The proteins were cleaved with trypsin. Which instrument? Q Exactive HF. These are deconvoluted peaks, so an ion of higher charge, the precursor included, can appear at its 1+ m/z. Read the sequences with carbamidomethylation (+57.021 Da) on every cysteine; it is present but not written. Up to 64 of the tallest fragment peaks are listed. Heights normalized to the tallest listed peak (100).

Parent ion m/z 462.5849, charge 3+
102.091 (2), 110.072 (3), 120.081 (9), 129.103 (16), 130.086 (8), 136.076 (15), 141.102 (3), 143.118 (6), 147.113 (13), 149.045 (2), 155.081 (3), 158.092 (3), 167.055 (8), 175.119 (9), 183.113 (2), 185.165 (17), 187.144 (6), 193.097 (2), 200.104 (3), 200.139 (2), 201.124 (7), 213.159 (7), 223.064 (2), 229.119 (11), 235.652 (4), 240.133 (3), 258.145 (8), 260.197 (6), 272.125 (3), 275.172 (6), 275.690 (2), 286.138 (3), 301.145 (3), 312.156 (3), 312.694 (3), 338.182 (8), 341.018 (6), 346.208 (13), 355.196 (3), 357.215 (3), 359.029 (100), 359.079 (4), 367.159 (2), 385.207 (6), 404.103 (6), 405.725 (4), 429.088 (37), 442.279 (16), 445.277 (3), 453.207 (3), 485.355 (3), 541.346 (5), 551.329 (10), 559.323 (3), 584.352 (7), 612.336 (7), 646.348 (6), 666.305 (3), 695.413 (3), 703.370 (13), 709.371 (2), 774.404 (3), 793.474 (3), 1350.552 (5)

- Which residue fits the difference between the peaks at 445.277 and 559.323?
  The match is asparagine (N): gap 114.046, residue mass 114.043.

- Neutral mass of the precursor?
  1384.733 Da [(m/z − 1.00728) × 3].

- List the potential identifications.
  IVDGINAGSNVAQK
Probability correct: 0.99

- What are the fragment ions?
  129.103 y1-H2O+, 130.086 y1-NH3+, 147.113 y1+, 185.165 a2+, 213.159 b2+, 258.145 y2-NH3+, 272.125 internal-VDG, 275.172 y2+, 286.138 internal-DGI, 346.208 y3+, 357.215 a4+, 385.207 b4+, 445.277 y4+, 559.323 y5+, 612.336 b6+, 646.348 y6+, 703.370 y7+, 774.404 y8+

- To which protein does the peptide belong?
  LEA domain-containing protein (BJF96_g4955, A0AA44WIY4), residues 58 to 71 (shared; other genes: 1).